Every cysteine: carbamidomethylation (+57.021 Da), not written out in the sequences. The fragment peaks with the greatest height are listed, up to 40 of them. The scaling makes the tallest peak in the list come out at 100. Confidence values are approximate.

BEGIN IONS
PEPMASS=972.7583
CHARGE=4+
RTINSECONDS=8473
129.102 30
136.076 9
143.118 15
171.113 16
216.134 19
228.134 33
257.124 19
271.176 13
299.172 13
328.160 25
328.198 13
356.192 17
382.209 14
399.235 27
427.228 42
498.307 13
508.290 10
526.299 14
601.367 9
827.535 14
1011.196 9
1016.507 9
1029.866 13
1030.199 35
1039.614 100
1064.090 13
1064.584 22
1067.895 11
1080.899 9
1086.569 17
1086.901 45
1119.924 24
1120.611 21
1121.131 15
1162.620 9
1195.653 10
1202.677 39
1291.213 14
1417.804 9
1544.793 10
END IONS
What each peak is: nothing assigned
Candidate peptides: no reliable match
Precursor neutral mass: 3887.004 Da

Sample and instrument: The sample originates from Mus musculus. Sample details: genotype: wild type; material: kidney; extract: integral membrane fraction (carbonate-extracted); time: adult. The proteins had been digested by trypsin.